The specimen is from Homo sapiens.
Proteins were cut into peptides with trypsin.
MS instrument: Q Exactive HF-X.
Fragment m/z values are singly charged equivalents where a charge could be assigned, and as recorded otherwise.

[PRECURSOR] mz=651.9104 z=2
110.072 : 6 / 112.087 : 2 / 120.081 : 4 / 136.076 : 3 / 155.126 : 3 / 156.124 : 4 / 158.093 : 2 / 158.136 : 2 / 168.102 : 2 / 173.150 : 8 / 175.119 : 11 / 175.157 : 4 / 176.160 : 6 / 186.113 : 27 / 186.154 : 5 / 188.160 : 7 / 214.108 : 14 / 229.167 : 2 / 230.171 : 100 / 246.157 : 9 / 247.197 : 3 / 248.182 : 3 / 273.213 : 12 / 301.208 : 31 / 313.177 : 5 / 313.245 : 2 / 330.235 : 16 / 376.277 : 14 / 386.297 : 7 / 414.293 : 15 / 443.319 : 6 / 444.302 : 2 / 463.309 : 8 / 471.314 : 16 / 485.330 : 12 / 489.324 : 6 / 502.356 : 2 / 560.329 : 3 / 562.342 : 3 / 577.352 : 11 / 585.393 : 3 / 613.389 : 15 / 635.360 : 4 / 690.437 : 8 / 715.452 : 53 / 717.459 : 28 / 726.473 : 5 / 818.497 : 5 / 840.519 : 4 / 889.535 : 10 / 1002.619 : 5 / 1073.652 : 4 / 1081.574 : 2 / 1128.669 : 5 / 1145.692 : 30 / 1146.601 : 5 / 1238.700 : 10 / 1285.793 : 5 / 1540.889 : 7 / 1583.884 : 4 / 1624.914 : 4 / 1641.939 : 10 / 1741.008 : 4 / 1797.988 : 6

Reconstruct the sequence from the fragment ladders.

The precursor sits at m/z 651.9104 with charge 2+, so the neutral mass is 1301.806 Da.

We read the y series from the C-terminus, starting from water plus a proton (19.018):
y1 376.277: +357.259 = K(+229.16)
y2 463.309: +87.032 = S
y3 577.352: +114.043 = N
y4 690.437: +113.085 = L/I
y5 818.497: +128.060 = Q
y6 889.535: +71.038 = A
y7 1002.619: +113.084 = L/I
From the last y ion to the whole peptide (MH+): 300.19 = A with the terminal +229.16

The b series is read from the N-terminus and starts from a proton (1.007):
b1 301.208: +300.201 = A with the terminal +229.16
b2 414.293: +113.085 = L/I
b3 485.330: +71.037 = A
b4 613.389: +128.059 = Q
b5 726.473: +113.084 = L/I
b6 840.519: +114.046 = N
MH+ less water exceeds the last b ion by 444.28, corresponding to a gap that may be K(+229.16) + S (this step gives no order)

The peptide assignment is [+229.1629]-AIAQLNSK[+229.1629], for which the calculated mass is 1301.807 Da. These steps cannot tell L from I.

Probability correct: 99%
Labelled peaks: 230.171 cleaved tag; 273.213 a1; 301.208 b1; 376.277 y1; 386.297 a2; 414.293 b2; 463.309 y2; 485.330 b3; 560.329 y3-NH3; 577.352 y3; 585.393 a4; 613.389 b4; 690.437 y4; 726.473 b5; 818.497 y5; 840.519 b6; 889.535 y6; 1002.619 y7